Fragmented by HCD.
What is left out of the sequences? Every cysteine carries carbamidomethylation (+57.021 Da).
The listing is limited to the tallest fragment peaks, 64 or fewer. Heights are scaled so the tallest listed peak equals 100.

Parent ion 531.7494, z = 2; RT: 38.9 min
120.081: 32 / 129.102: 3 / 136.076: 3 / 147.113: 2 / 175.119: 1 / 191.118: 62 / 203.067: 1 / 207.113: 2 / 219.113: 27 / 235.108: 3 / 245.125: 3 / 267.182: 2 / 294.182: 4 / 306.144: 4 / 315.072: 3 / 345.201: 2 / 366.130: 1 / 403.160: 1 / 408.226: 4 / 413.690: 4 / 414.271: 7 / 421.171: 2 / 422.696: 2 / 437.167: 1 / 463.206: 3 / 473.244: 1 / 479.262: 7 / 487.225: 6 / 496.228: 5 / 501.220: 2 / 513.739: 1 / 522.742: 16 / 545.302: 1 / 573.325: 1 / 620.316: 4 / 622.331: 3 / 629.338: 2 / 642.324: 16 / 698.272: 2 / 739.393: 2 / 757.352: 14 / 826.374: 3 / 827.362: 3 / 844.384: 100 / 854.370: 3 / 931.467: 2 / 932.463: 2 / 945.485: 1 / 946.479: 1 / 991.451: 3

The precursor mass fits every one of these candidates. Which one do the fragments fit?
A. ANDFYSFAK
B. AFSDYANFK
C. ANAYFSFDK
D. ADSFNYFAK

It's B: AFSDYANFK. Matches (b and y ions) = 4 for A, 13 for B, 3 for C and 6 for D.

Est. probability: 99%
Marked peaks:
120.08: immonium F
129.10: y1-H2O
136.08: immonium Y
147.11: y1
191.12: a2
203.07: int. SD
207.11: int. FS-CO
219.11: b2
235.11: int. FS
294.18: y2
306.14: b3
366.13: int. SDY
403.16: b4-H2O
408.23: y3
413.69: y7-H2O++
421.17: b4
422.70: y7++
437.17: int. SDYA
479.26: y4
487.23: y8-H2O++
496.23: y8++
522.74: prec-H2O++
642.32: y5
757.35: y6
826.37: y7-H2O
827.36: y7-NH3
844.38: y7
991.45: y8